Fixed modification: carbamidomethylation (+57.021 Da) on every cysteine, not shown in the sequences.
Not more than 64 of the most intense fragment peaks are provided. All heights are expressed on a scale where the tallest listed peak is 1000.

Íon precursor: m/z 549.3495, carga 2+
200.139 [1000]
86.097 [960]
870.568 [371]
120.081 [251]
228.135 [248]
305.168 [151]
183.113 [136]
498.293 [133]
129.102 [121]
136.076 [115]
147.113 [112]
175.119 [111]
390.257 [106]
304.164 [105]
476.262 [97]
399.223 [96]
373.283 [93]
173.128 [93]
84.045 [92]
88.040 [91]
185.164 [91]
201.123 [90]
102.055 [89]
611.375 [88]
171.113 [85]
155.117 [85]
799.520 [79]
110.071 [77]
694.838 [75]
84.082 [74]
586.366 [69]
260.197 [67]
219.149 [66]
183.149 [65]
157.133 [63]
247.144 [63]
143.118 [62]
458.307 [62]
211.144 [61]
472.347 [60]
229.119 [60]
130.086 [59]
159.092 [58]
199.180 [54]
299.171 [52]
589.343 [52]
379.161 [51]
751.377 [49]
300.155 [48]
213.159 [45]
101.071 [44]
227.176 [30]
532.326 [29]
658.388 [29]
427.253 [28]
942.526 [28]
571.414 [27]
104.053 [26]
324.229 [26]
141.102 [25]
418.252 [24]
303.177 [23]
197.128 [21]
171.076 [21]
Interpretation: NIADIVVILK
Match confidence: 0.99
Modified residues: none | Molecular formula: C51H92N12O14 | Mass error: -1.0 ppm | Bonds covered: 7 of 9 | Protein match: DZF domain-containing protein (PSYICH_LOCUS2487, A0A9P0G872) | Protein positions: 120-129 | Cleavage: one end was not made by the enzyme
Ion assignments:
- 84.082: immonium K-NH3
- 86.097: immonium L/I
- 88.040: immonium D
- 129.102: y1-H2O
- 130.086: y1-NH3
- 147.113: y1
- 185.164: internal IV-CO
- 199.180: internal IL-CO
- 200.139: a2
- 201.123: internal DI-CO
- 213.159: internal IV
- 227.176: internal IL
- 228.135: b2
- 229.119: internal DI
- 260.197: y2
- 299.171: b3
- 300.155: internal IAD
- 373.283: y3
- 399.223: internal ADIV
- 427.253: internal DIVV
- 472.347: y4
- 571.414: y5
- 799.520: y7
- 870.568: y8

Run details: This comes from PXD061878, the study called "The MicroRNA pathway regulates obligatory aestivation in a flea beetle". Derived from Psylliodes chrysocephalus. Conditions of this sample: material: whole body, adult females (pool of 4). The proteins were cleaved with trypsin. The instrument in this experiment was Q Exactive; ions were fragmented by HCD.